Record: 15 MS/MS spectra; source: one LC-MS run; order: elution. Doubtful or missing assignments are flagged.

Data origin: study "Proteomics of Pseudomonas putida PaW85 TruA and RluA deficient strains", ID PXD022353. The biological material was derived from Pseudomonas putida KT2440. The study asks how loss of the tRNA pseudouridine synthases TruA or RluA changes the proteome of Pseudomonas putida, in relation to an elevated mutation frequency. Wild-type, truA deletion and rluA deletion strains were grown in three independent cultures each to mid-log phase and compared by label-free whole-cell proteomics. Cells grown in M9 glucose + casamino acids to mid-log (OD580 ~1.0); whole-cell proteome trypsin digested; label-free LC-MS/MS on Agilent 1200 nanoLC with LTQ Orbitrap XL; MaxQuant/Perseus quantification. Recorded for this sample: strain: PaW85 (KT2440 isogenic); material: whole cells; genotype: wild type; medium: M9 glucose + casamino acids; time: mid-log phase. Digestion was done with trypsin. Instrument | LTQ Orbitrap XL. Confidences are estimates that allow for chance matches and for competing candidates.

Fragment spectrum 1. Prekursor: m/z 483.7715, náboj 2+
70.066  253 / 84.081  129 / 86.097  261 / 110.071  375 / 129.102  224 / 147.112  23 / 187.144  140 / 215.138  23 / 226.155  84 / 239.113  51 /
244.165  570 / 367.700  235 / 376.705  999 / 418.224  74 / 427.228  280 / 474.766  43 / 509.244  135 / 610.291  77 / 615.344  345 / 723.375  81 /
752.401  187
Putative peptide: LTHSGNLPK, confident, 99%
Molecular formula: C42H71N13O13
Explained intensity: 97%
Order taken from the database: S4-N6
Peak annotations: 70.066 is imm. P; 84.081 is imm. K-NH3; 86.097 is imm. L/I; 110.071 is imm. H; 129.102 is y1-H2O; 147.112 is y1; 187.144 is a2; 215.138 is b2; 226.155 is y2-H2O; 239.113 is TH internal; 244.165 is y2; 367.700 is y7-H2O²⁺; 376.705 is y7²⁺; 418.224 is y8-H2O²⁺; 427.228 is y8²⁺; 474.766 is precursor-H2O²⁺; 610.291 is b6; 615.344 is y6; 723.375 is b7; 752.401 is y7

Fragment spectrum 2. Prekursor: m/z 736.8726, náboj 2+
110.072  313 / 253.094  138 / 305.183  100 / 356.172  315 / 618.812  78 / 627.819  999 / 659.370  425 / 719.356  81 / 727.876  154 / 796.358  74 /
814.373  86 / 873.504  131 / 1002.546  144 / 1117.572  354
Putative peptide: AFHDETLPKESAK, confident, 99%
Molecular formula: C65H101N17O22
Explained intensity: 93%
Order taken from the database: A1-F2, T6-L7, P8-E10, S11-K13
Peak annotations: 110.072 is imm. H; 253.094 is HD internal; 305.183 is y3; 356.172 is b3; 618.812 is y11-H2O²⁺; 627.819 is y11²⁺; 659.370 is y6; 796.358 is b7-H2O; 814.373 is b7; 873.504 is y8; 1002.546 is y9; 1117.572 is y10

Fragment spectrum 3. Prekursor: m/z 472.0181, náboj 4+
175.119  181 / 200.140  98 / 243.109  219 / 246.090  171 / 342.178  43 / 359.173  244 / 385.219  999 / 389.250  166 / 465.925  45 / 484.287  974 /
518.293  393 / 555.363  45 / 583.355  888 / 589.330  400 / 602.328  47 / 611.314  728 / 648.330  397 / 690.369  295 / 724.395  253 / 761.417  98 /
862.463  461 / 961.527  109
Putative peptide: RLDVVVNQVTISEERK, confident, 99%
Molecular formula: C80H141N25O27
Explained intensity: 58%
Order taken from the database: R1-D3, V6-Q8, S12-K16
Peak annotations: 243.109 is NQ internal; 342.178 is VNQ internal; 385.219 is b3; 484.287 is b4; 555.363 is a5; 583.355 is b5; 648.330 is y5; 761.417 is y6; 862.463 is y7; 961.527 is y8

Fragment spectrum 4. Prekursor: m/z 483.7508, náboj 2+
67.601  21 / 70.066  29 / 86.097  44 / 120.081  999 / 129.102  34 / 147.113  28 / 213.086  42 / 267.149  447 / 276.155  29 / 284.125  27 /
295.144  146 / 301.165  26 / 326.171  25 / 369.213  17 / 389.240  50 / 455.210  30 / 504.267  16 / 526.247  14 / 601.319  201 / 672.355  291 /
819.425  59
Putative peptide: FFAPDIEK, confident, 99%
Molecular formula: C47H67N9O13
Explained intensity: 98%
Order taken from the database: none
Peak annotations: 70.066 is imm. P; 86.097 is imm. L/I; 120.081 is imm. F; 129.102 is y1-H2O; 147.113 is y1; 213.086 is PD internal; 267.149 is a2; 276.155 is y2; 284.125 is APD internal; 295.144 is b2; 301.165 is y5²⁺; 326.171 is PDI internal; 389.240 is y3; 455.210 is PDIE internal; 504.267 is y4; 601.319 is y5; 672.355 is y6; 819.425 is y7

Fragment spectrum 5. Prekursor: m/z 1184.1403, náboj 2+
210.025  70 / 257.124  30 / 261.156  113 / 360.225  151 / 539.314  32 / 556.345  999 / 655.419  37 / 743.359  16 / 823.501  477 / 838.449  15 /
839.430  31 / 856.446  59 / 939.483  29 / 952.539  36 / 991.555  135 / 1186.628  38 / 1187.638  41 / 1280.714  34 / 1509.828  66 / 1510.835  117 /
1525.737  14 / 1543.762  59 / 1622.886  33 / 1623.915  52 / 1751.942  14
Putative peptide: VTQQSAQMTQAKLEPAVPVVNK, fairly confident, 90%
Molecular formula: C102H175N29O33S
Explained intensity: 70%
Order taken from the database: V1-Q7, M8-L13, P15-A16, P18-V19, N21-K22
Peak annotations: 257.124 is QQ internal; 261.156 is y2; 360.225 is y3; 539.314 is y5-NH3; 556.345 is y5; 655.419 is y6; 743.359 is b7; 823.501 is y8; 952.539 is y9

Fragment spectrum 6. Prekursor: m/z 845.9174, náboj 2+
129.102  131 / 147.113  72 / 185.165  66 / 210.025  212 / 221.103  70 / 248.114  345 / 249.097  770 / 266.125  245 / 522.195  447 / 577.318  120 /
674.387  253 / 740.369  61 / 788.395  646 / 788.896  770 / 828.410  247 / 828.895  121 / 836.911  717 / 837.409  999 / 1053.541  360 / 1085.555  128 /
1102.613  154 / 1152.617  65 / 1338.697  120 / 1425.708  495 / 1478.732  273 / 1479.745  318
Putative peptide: QHSADVETFVSETIK, fairly confident, 90%
Molecular formula: C73H115N19O27
Explained intensity: 60%
Order taken from the database: Q1-H2, A4-D5, E7-V10, S11-I14
Peak annotations: 129.102 is y1-H2O; 147.113 is y1; 248.114 is b2-H2O; 249.097 is b2-NH3; 266.125 is b2; 522.195 is b5-NH3; 577.318 is y5; 836.911 is precursor-H2O²⁺; 837.409 is precursor-NH3²⁺; 1053.541 is y9; 1152.617 is y10; 1338.697 is y12; 1425.708 is y13

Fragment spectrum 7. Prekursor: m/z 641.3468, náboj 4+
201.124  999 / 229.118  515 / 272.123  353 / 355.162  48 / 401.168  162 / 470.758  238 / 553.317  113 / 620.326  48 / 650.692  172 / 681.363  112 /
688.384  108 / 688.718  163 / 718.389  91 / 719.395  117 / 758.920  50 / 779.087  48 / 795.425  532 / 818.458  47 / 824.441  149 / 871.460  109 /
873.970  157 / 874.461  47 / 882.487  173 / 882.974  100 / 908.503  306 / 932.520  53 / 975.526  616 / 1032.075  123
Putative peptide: VEGDVISVQSLKDANVINQHIQR, fairly confident, 90%
Molecular formula: C109H184N34O37
Explained intensity: 81%
Order taken from the database: V1-E2, G3-D4, S7-V8, S10-L11, K12-V16, N18-Q19, H20-R23
Peak annotations: 201.124 is a2; 229.118 is b2; 272.123 is GDV internal; 401.168 is b4; 553.317 is y4; 650.692 is y17³⁺; 688.384 is y18³⁺; 688.718 is y18³⁺+i; 718.389 is y12²⁺; 795.425 is y6; 818.458 is y14²⁺; 873.970 is y15-NH3²⁺; 882.487 is y15²⁺; 908.503 is y7; 975.526 is y17²⁺; 1032.075 is y18²⁺

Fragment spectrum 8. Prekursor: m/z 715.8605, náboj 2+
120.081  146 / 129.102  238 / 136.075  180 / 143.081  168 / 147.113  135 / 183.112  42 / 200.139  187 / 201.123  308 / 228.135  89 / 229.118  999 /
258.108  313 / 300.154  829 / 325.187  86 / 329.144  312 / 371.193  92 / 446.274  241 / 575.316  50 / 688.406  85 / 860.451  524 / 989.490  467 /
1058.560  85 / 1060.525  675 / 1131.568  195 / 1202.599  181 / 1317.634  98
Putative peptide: IDAAAEGDIEWLK, confident, 99%
Molecular formula: C64H99N15O22
Explained intensity: 88%
Order taken from the database: G7-D8, W11-L12
Peak annotations: 129.102 is y1-H2O; 143.081 is AA internal; 147.113 is y1; 201.123 is a2; 229.118 is b2; 258.108 is DAA internal; 300.154 is b3; 329.144 is DAAA internal; 371.193 is b4; 446.274 is y3; 575.316 is y4; 688.406 is y5; 860.451 is y7; 989.490 is y8; 1060.525 is y9; 1131.568 is y10; 1202.599 is y11; 1317.634 is y12

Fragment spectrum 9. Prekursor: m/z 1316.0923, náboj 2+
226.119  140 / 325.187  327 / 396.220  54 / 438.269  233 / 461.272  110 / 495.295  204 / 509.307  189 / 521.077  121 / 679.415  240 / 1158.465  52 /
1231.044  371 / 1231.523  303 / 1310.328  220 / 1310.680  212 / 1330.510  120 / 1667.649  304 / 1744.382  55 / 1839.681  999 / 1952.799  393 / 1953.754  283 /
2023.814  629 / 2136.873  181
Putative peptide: GLPGAVIALGDSSYGDTYC(+57.02)GGGEQMR, tentative, 45%; alternatively GLPGAVLALGDSSYGDTYC(+57.02)GGGEQMR, tentative, 45%
Peak annotations for the leading candidate: 226.119 is PGA internal; 325.187 is b4; 396.220 is b5; 438.269 is PGAVI internal; 495.295 is b6; 509.307 is PGAVIA internal; 679.415 is b8; 1158.465 is y10; 1231.044 is y24²⁺; 1330.510 is y12; 1667.649 is y15; 1839.681 is y17; 1952.799 is y18; 2023.814 is y19; 2136.873 is y20

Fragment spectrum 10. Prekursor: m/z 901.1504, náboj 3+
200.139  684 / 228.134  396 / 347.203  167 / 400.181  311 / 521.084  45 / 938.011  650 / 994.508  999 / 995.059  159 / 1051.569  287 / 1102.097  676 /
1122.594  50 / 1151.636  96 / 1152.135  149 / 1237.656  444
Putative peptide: NLGDVTNLANNVLQLKPHAAGVDTAR, fairly confident, 90%
Molecular formula: C115H193N37O38
Explained intensity: 96%
Order taken from the database: N1-L2, G3-D4, N7-L8, A9-L15, P17-D23, T24-R26
Peak annotations: 200.139 is a2; 228.134 is b2; 347.203 is y3; 400.181 is b4; 938.011 is y18²⁺; 994.508 is y10; 1051.569 is y20²⁺; 1102.097 is y21²⁺; 1122.594 is y11; 1151.636 is y22²⁺; 1152.135 is y22²⁺+i; 1237.656 is y24²⁺

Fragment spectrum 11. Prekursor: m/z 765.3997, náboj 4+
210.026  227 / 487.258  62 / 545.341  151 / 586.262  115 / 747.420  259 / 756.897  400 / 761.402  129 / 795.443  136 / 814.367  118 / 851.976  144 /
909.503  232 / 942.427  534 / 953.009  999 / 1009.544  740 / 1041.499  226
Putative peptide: HGYLDLDQVLSDIQARPPMQHVIVTGR, fairly confident, 85%
Molecular formula: C134H216N40O40S
Explained intensity: 76%
Order taken from the database: H1-D5, L6-D7, Q14-V22, I23-R27
Peak annotations: 545.341 is y5; 586.262 is b5; 795.443 is y14²⁺; 814.367 is b7; 851.976 is y15²⁺; 909.503 is y16²⁺; 942.427 is b8; 953.009 is y17²⁺; 1009.544 is y18²⁺; 1041.499 is b9

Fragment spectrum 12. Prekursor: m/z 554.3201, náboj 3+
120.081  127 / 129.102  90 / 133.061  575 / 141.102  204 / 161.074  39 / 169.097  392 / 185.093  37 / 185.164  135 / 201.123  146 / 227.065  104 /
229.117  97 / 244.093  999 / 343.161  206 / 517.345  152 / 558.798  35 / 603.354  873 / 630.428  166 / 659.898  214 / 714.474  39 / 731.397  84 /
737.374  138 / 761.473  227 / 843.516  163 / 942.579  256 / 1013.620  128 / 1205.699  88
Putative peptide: DQVLPSFLMLLTRK, fairly confident, 90%
Molecular formula: C76H129N19O20S
Explained intensity: 57%
Order taken from the database: D1-Q2, P5-L8, L11-K14
Peak annotations: 120.081 is imm. F; 129.102 is y1-H2O; 185.093 is PS internal; 227.065 is b2-NH3; 244.093 is b2; 343.161 is b3; 517.345 is y4; 603.354 is y10²⁺; 630.428 is y5; 659.898 is y11²⁺; 761.473 is y6; 1205.699 is y10

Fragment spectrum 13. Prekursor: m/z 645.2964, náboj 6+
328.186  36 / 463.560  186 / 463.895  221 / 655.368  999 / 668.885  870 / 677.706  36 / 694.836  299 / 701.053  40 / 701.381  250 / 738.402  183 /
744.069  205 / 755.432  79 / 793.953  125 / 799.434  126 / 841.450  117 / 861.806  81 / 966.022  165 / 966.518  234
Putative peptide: TDSFALGVC(+57.02)NGC(+57.02)QMMSNLHELIPGTEYWPHFVR, tentative, 60%
Peak annotations: 328.186 is y5²⁺; 463.560 is y11³⁺; 463.895 is y11³⁺+i; 655.368 is y5; 694.836 is y11²⁺; 841.450 is y6

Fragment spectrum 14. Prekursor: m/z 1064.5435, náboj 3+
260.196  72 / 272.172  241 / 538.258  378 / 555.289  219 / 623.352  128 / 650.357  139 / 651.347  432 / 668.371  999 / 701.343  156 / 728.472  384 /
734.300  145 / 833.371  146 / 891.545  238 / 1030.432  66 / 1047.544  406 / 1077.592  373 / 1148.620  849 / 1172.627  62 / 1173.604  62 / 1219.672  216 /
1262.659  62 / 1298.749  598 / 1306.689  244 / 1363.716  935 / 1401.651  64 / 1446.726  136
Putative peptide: GAGLNAAIPDSAYEAVGASLGSAADAYGAQLVLK, tentative, 45%; alternatively GAGLNAAIPDSAYEAVGASIGSAADAYGAQLVLK, tentative, 45%
Peak annotations for the leading candidate: 260.196 is y2; 538.258 is b7-NH3; 555.289 is b7; 650.357 is b8-H2O; 651.347 is b8-NH3; 668.371 is b8; 728.472 is y7; 891.545 is y8; 1077.592 is y10; 1148.620 is y11; 1219.672 is y12; 1306.689 is y13; 1363.716 is y14; 1401.651 is b15

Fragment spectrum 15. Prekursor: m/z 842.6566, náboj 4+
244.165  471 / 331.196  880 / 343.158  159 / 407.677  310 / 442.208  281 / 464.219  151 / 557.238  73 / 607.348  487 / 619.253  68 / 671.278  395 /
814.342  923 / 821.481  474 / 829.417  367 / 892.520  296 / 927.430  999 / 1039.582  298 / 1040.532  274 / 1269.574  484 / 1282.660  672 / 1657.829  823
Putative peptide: GHGFSAQELLGGDPAMAAPFMGGEFATIYLSPK, fairly confident, 90%
Molecular formula: C153H227N37O45S2
Explained intensity: 96%
Order taken from the database: G1-A6, G11-D13, P14-A18, P19-M21, G22-E24, T27-I28, Y29-L30, P32-K33
Peak annotations: 244.165 is y2; 331.196 is y3; 343.158 is b7²⁺; 407.677 is b8²⁺; 442.208 is PAMAA internal; 464.219 is b9²⁺; 557.238 is b6; 607.348 is y5; 619.253 is PFMGGE internal; 814.342 is b8; 821.481 is y7; 829.417 is y15²⁺; 892.520 is y8; 927.430 is b9; 1039.582 is y9; 1040.532 is b10; 1269.574 is b13; 1282.660 is y12; 1657.829 is y15